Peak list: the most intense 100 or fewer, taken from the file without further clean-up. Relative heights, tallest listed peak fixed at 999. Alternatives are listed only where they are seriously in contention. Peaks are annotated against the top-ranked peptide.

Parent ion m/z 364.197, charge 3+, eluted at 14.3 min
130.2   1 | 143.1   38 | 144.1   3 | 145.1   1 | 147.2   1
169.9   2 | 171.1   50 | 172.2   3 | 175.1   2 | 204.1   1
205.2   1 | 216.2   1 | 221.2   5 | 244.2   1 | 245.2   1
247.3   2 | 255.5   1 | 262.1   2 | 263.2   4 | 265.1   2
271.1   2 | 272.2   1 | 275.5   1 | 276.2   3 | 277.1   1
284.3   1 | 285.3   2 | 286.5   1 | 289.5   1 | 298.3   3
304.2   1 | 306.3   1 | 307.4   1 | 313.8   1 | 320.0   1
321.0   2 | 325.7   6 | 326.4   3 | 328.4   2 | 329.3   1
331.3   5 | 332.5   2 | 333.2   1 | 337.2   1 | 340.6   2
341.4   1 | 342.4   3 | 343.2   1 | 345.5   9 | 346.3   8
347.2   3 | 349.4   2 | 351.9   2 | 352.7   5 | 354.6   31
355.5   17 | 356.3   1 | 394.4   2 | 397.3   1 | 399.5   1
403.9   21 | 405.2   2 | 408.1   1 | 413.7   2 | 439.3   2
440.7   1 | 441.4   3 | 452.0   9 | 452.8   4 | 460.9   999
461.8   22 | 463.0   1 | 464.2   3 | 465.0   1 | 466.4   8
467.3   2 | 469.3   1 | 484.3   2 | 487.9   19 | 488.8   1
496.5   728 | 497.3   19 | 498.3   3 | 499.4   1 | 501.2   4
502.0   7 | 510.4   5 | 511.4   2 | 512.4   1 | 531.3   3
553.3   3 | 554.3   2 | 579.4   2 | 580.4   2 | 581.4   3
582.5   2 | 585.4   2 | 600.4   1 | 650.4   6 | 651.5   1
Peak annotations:
171.1	b2
403.9	y7++
460.9	y8++
496.5	y4 or y9++
Possible sequences:
* VANRPGGYTR 0.90
PTMs: none
Share of listed intensity explained: 83%
Backbone bonds with an ion: 2 of 9
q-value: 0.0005
Measured neutral mass: 1089.569 Da
Stretches of unproven order: V1-A2, R4-R10

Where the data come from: The protein sample was treated with trypsin for digestion. How were the spectra acquired? On LTQ Orbitrap Velos, using CID. Fragments were measured at unit resolution, so match them within 0.5 m/z.